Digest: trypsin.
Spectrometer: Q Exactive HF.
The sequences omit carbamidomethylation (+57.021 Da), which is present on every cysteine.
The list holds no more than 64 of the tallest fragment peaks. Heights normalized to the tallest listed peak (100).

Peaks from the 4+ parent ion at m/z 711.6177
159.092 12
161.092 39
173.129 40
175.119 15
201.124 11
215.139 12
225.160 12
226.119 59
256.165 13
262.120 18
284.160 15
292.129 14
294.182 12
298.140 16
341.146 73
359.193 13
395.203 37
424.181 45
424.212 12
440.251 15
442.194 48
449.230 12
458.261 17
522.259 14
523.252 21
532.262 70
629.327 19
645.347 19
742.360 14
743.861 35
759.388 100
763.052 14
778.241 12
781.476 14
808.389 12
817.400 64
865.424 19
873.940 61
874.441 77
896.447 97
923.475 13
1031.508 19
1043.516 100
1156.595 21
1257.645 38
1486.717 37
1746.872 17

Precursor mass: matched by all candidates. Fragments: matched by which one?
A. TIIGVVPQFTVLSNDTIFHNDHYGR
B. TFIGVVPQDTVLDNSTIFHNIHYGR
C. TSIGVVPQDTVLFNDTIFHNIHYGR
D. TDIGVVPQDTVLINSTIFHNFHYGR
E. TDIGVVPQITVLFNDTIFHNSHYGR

Option C.

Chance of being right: 0.99
Labelled peaks:
m/z 759.388: y6
m/z 1043.516: y8
m/z 896.447: y7
m/z 874.441: y14²⁺+i
m/z 341.146: int PQD
m/z 532.262: y4
m/z 817.400: y13²⁺
m/z 873.940: y14²⁺
m/z 226.119: int PQ
m/z 442.194: int PQDT
m/z 173.129: int SI-CO
m/z 161.092: a2
m/z 1257.645: y10
m/z 1486.717: y12
m/z 395.203: y3
m/z 743.861: y12²⁺
m/z 1156.595: y9
m/z 1031.508: y17²⁺
m/z 865.424: y14-NH3²⁺
m/z 629.327: y10²⁺
m/z 645.347: y5
m/z 262.120: int FN
m/z 1746.872: y14
m/z 458.261: b5
m/z 284.160: b3-H2O
m/z 175.119: y1
m/z 440.251: b5-H2O
m/z 763.052: y19³⁺
m/z 742.360: y6-NH3
m/z 522.259: y8²⁺
m/z 359.193: b4
m/z 256.165: int GVV
m/z 923.475: y15²⁺
m/z 808.389: y13-H2O²⁺
m/z 215.139: int TI
m/z 201.124: int SI